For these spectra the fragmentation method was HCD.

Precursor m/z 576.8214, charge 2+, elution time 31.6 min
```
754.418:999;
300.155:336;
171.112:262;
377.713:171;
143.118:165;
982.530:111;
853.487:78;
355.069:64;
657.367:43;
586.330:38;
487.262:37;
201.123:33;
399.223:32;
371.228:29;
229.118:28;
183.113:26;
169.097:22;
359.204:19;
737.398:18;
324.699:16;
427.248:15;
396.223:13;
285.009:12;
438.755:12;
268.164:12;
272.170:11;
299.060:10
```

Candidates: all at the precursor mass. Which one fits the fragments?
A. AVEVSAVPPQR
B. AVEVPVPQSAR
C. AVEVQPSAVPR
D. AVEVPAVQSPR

The peptide is AVEVPAVQSPR (D).

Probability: 99%
Fragment assignments:
mz,ion
754.418,y7
300.155,b3
171.112,b2
377.713,y7++
143.118,a2
982.530,y9
853.487,y8
657.367,y6
586.330,y5
487.262,y4
201.123,int(VE-CO)
399.223,b4
371.228,a4
229.118,int(VE)
169.097,int(PA)
359.204,y3
737.398,y7-NH3
427.248,y8++
396.223,int(PAVQ)
268.164,int(VPA)
272.170,y2